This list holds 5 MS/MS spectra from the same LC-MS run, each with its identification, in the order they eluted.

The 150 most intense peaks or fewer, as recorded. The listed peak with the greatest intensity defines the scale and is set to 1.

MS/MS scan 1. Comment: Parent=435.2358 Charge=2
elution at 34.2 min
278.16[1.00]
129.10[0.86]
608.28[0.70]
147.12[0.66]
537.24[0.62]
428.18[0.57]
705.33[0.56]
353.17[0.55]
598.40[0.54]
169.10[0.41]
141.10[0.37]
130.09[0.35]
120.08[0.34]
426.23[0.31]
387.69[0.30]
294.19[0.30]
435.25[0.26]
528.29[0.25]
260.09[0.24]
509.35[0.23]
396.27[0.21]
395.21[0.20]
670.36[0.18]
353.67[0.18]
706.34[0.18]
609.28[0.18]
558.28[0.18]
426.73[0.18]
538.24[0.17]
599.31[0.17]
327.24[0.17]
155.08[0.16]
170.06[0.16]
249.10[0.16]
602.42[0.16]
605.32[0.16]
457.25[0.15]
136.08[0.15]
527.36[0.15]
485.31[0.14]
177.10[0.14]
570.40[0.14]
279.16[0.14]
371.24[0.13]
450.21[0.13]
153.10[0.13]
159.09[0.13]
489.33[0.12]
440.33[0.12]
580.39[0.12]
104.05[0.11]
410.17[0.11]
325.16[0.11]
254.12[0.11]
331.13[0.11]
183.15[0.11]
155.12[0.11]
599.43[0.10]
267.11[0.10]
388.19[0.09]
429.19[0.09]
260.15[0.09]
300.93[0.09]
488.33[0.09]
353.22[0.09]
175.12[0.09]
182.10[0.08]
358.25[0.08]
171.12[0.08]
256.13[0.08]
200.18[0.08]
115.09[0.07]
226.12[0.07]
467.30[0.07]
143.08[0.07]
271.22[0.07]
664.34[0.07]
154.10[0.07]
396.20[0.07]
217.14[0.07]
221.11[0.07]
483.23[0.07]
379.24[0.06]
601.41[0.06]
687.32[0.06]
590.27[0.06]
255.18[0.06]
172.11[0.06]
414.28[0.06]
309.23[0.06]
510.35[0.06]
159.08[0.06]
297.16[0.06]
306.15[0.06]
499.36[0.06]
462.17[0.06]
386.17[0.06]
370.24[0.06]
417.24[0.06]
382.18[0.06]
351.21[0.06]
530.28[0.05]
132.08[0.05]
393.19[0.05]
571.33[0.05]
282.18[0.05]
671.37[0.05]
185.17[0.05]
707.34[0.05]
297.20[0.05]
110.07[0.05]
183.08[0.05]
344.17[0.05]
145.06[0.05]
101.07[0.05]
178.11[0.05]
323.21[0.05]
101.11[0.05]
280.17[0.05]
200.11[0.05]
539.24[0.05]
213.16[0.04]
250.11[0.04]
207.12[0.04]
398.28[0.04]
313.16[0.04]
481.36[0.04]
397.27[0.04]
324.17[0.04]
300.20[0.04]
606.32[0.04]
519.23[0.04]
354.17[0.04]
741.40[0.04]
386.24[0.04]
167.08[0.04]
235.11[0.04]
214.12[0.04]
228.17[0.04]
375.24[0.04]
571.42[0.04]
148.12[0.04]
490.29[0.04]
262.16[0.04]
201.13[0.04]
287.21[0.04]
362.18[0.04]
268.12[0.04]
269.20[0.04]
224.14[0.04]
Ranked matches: {"QAAAAYFK": "99%"}
PTMs: none | Cleavages seen: 6 of 7 | Precursor neutral mass: 868.457 Da | Stretches of unproven order: none
What each peak is: 147.12 = y1, 294.19 = y2, 457.25 = y3, 528.29 = y4, 670.36 = y6, 741.40 = y7, 200.11 = b2, 129.10 = y1-H2O, 130.09 = y1-NH3, 256.13 = y4-NH3(2+), 182.10 = b2-H2O, 183.08 = b2-NH3, 254.12 = b3-NH3, 324.17 = b4-H2O, 325.16 = b4-NH3, 395.21 = b5-H2O, 558.28 = b6-H2O, 101.07 = a1, 172.11 = a2, 426.23 = parent-H2O(2+), 214.12 = int. AAA, 306.15 = int. AAY, 382.18 = int. AYF, 101.11 = K immonium, 120.08 = F immonium, 136.08 = Y immonium, 148.12 = y1 isotope, 426.73 = parent-H2O(2+) isotope, 671.37 = y6 isotope
Probable second peptide in the scan: KVVISAPASGDMK (3+, m/z 434.91): 228.17 = b2, 278.16 = y2, 327.24 = b3, 393.19 = y3, 440.33 = b4, 450.21 = y4, 527.36 = b5, 537.24 = y5, 598.40 = b6, 608.28 = y6, 705.33 = y7

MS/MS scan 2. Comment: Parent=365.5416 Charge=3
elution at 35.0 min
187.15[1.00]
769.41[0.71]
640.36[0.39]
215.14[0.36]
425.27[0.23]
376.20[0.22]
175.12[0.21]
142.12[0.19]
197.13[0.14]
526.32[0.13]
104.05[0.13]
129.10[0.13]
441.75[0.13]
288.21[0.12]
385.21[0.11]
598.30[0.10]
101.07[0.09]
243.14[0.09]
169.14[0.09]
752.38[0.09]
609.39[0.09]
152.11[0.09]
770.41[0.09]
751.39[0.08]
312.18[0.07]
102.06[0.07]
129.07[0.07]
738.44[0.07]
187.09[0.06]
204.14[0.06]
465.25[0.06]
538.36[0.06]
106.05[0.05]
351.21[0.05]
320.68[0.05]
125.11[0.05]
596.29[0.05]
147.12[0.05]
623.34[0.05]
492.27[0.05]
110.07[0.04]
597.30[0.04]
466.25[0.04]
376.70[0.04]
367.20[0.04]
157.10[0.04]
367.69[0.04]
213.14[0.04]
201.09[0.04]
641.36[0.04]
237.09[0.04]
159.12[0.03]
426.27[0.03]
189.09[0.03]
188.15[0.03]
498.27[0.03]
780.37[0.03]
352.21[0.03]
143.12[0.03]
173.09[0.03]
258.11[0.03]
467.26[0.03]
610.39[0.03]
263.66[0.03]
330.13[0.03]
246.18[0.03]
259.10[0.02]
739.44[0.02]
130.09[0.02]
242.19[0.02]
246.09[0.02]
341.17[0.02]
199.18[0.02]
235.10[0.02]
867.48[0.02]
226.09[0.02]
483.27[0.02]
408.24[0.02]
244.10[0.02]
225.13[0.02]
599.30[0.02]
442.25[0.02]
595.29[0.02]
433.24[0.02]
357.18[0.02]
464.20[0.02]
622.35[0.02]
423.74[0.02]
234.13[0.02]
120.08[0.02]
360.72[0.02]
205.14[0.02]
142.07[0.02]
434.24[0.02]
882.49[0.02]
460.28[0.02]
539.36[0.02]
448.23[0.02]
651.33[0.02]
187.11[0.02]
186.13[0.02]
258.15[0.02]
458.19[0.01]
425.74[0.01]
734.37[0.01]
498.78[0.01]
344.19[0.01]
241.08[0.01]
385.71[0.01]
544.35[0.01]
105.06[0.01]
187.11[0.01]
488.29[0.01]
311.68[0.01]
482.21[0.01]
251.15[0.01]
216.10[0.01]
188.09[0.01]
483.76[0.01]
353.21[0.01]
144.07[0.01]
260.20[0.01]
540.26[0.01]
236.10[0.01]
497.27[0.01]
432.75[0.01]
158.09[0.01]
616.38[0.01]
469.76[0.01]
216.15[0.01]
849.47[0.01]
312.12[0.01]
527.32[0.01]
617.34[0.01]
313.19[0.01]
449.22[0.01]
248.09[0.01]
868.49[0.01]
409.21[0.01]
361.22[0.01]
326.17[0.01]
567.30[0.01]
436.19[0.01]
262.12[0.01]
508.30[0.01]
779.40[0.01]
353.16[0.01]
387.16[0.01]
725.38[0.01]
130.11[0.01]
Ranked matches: {"VGAEEAILHR": "90%"}
PTMs: none | Cleavages seen: 8 of 9 | From protein: D-alanine aminotransferase (dat, A0A1D2L7U6) | Protein positions: 162-171 | Precursor neutral mass: 1093.603 Da | Stretches of unproven order: A6-I7
What each peak is: 175.12 = y1, 312.18 = y2, 425.27 = y3, 213.14 = y3(2+), 609.39 = y5, 738.44 = y6, 867.48 = y7, 469.76 = y8(2+), 498.27 = y9(2+), 157.10 = b2, 357.18 = b4, 158.09 = y1-NH3, 408.24 = y3-NH3, 360.72 = y6-H2O(2+), 849.47 = y7-H2O, 129.10 = a2, 102.06 = E immonium, 110.07 = H immonium, 130.11 = a2 isotope, 313.19 = y2 isotope, 361.22 = y6-H2O(2+) isotope, 426.27 = y3 isotope, 498.78 = y9(2+) isotope, 610.39 = y5 isotope, 739.44 = y6 isotope, 868.49 = y7 isotope
Probable second peptide in the scan: LTIENTHLR (3+, m/z 366.21): 215.14 = b2, 288.21 = y2, 526.32 = y4, 640.36 = y5, 769.41 = y6, 882.49 = y7

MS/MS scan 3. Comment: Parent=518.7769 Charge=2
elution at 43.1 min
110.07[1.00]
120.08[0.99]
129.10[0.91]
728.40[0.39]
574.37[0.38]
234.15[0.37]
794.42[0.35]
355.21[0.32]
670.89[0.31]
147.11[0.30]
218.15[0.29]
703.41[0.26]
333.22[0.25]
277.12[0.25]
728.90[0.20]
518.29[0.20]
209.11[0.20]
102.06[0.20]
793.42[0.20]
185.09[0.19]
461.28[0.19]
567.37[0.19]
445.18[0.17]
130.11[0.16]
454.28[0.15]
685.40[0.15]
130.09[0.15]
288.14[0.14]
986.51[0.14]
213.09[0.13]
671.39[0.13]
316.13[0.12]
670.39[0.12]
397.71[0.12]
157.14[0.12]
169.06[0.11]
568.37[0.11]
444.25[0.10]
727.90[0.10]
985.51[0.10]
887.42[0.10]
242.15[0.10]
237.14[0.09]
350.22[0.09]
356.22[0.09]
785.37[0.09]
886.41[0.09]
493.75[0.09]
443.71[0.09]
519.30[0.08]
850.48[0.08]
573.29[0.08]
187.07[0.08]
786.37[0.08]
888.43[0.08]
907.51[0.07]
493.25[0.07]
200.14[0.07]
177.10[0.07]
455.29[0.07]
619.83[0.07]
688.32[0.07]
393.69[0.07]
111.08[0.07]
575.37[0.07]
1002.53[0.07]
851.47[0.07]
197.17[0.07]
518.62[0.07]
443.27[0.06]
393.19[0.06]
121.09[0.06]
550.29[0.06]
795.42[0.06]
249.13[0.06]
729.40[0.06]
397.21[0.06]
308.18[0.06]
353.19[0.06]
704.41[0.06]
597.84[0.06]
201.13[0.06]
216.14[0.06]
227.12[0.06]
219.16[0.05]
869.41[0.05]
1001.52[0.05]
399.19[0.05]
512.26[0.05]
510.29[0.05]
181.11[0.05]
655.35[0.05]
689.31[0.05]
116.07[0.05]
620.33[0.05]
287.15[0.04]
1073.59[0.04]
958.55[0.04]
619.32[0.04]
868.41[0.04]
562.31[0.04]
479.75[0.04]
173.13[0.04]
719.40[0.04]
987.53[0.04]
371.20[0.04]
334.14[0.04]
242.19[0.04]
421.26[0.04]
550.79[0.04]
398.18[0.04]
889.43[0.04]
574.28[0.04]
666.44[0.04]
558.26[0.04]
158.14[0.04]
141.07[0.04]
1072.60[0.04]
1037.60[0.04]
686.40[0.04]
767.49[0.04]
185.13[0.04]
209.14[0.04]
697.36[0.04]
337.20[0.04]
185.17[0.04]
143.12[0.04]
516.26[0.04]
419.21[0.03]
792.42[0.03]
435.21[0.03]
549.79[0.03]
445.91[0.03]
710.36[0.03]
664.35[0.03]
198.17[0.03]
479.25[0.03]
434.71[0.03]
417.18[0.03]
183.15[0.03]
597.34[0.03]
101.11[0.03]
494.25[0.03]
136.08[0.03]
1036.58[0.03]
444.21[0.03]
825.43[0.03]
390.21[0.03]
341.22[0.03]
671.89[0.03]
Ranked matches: {"EGFELQVSK": "99%"}
PTMs: none | Cleavages seen: 8 of 8 | From protein: Large ribosomal subunit assembly factor BipA (typA, A0A1D2L7H3) | Protein positions: 380-388 | Precursor neutral mass: 1035.539 Da | Stretches of unproven order: none
What each peak is: 147.11 = y1, 234.15 = y2, 333.22 = y3, 461.28 = y4, 574.37 = y5, 703.41 = y6, 850.48 = y7, 907.51 = y8, 187.07 = b2, 334.14 = b3, 129.10 = y1-H2O, 130.09 = y1-NH3, 216.14 = y2-H2O, 443.27 = y4-H2O, 444.25 = y4-NH3, 685.40 = y6-H2O, 169.06 = b2-H2O, 316.13 = b3-H2O, 445.18 = b4-H2O, 558.26 = b5-H2O, 102.06 = a1, 341.22 = int. LQV, 353.19 = int. ELQ-H2O, 371.20 = int. ELQ, 390.21 = int. FEL, 101.11 = K immonium, 120.08 = F immonium, 121.09 = F immonium isotope, 130.11 = y1-H2O isotope, 575.37 = y5 isotope, 686.40 = y6-H2O isotope, 704.41 = y6 isotope

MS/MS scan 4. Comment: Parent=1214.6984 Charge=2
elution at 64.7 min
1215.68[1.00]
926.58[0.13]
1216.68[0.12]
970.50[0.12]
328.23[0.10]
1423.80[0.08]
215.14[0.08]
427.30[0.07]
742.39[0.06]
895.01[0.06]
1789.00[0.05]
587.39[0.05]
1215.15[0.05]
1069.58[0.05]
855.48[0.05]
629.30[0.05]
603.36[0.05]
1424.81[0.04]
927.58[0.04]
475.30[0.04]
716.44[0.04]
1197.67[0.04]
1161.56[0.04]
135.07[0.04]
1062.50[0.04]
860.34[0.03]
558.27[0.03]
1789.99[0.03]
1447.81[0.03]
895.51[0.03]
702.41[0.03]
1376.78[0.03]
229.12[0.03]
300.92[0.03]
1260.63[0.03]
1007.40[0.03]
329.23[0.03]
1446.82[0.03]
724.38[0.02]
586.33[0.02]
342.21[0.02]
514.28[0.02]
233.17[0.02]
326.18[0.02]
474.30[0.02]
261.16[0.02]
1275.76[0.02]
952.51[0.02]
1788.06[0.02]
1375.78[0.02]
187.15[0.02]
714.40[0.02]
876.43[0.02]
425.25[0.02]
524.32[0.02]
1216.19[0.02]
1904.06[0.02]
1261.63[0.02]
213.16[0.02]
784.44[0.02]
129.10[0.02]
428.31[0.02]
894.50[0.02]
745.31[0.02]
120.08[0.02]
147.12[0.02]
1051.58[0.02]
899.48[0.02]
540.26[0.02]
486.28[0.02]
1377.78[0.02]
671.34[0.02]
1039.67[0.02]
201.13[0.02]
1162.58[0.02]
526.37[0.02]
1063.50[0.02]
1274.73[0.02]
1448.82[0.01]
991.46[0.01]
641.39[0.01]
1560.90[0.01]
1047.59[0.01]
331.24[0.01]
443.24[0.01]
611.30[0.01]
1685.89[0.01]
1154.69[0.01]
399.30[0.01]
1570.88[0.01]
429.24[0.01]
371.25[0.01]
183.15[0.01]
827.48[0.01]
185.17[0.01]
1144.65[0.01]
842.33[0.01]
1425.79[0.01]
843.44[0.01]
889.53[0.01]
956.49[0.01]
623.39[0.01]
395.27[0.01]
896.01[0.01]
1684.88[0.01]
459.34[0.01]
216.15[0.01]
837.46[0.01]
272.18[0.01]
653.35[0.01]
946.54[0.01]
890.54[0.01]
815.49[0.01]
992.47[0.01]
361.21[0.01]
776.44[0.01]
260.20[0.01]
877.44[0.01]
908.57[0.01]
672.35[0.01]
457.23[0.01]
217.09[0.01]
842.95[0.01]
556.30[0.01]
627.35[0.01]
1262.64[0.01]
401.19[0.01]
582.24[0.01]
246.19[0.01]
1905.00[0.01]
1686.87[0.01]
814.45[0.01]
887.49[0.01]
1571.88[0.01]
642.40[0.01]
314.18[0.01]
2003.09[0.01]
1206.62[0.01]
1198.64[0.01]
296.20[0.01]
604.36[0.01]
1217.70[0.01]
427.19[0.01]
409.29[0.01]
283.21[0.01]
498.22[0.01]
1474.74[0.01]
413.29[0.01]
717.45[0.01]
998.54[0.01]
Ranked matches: {"TLIVVDPMLATGGSAILAMDALKK": "90%"}
PTMs: none | Cleavages seen: 12 of 23 | From protein: Uracil phosphoribosyltransferase (upp, A0A2X0SG18) | Protein positions: 128-151 | Precursor neutral mass: 2427.382 Da | Stretches of unproven order: T1-L2, P7-L9, G12-I16, A18-D20, A21-K23
What each peak is: 147.12 = y1, 459.34 = y4, 776.44 = y7, 889.53 = y8, 1274.73 = y13, 1375.78 = y14, 1446.82 = y15, 894.50 = y18(2+), 215.14 = b2, 328.23 = b3, 427.30 = b4, 526.37 = b5, 641.39 = b6, 129.10 = y1-H2O, 837.46 = y17-NH3(2+), 409.29 = b4-H2O, 623.39 = b6-H2O, 187.15 = a2, 399.30 = a4, 216.15 = b2 isotope, 329.23 = b3 isotope, 428.31 = b4 isotope, 642.40 = b6 isotope, 1376.78 = y14 isotope, 1377.78 = y14 2nd isotope

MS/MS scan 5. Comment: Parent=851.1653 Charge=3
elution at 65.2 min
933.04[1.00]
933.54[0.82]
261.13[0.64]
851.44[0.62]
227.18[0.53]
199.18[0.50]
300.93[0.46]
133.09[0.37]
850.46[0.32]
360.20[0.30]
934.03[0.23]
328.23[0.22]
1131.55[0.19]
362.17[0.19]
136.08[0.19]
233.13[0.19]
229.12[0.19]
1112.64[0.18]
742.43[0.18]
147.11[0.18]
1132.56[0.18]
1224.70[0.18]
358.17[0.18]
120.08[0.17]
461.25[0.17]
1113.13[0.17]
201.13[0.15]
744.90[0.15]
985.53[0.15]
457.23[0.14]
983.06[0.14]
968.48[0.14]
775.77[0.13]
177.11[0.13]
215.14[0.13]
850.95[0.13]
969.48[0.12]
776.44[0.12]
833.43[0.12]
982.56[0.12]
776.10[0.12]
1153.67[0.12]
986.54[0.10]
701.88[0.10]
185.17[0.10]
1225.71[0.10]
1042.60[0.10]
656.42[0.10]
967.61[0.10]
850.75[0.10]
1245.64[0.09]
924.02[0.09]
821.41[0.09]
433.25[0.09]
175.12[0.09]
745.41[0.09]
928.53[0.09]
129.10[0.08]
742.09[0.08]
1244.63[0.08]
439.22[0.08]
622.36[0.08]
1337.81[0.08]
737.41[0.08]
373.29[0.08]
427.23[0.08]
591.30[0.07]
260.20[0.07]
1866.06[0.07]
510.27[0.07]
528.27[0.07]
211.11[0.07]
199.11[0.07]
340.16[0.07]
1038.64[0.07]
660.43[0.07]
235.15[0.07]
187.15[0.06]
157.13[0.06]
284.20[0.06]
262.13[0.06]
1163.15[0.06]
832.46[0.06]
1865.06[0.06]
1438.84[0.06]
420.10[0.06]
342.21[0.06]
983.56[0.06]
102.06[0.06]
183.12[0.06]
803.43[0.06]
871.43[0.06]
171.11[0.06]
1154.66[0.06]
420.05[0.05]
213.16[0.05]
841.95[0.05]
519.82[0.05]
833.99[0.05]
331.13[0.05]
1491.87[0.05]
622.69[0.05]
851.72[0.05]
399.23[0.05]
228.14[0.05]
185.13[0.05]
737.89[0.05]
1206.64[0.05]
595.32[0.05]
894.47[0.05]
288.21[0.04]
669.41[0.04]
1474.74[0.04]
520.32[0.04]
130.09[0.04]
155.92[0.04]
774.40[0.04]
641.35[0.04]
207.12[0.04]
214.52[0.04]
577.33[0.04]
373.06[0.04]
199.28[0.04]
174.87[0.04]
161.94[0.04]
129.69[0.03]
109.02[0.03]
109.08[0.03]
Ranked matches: {"LITPYVPTDLTIADAGHLTSVLLK": "99%"}
PTMs: none | Cleavages seen: 14 of 23 | Precursor neutral mass: 2550.474 Da | Stretches of unproven order: P4-V6, P7-T8, D9-L10, G16-L18, T19-V21
What each peak is: 147.11 = y1, 260.20 = y2, 373.29 = y3, 187.15 = y3(2+), 660.43 = y6, 967.61 = y9, 1038.64 = y10, 519.82 = y10(2+), 1153.67 = y11, 577.33 = y11(2+), 1224.70 = y12, 1337.81 = y13, 669.41 = y13(2+), 1438.84 = y14, 833.99 = y16(2+), 1865.06 = y18, 933.04 = y18(2+), 1112.64 = y21(2+), 742.09 = y21(3+), 1163.15 = y22(2+), 775.77 = y22(3+), 227.18 = b2, 328.23 = b3, 129.10 = y1-H2O, 130.09 = y1-NH3, 924.02 = y18-H2O(2+), 199.18 = a2, 360.20 = int. PYV, 427.23 = int. PTDL, 461.25 = int. TPYV, 528.27 = int. PTDLT, 136.08 = Y immonium, 520.32 = y10(2+) isotope, 742.43 = y21(3+) isotope, 776.10 = y22(3+) isotope, 776.44 = y22(3+) 2nd isotope, 933.54 = y18(2+) isotope, 1225.71 = y12 isotope, 1866.06 = y18 isotope
Probable second peptide in the scan: EVEVIYFMVNAMQK (2+, m/z 850.93): 229.12 = b2, 358.17 = b3, 457.23 = b4, 591.30 = y5, 821.41 = y7, 968.48 = y8, 1131.55 = y9, 1244.63 = y10

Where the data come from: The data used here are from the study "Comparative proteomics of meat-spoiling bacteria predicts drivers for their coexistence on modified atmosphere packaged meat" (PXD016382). Sample conditions: material: bacterial cells; medium: meat simulation medium; time: exponential growth phase. Proteins were proteolysed with trypsin. Fragmentation: HCD; instrument: Q Exactive HF-X.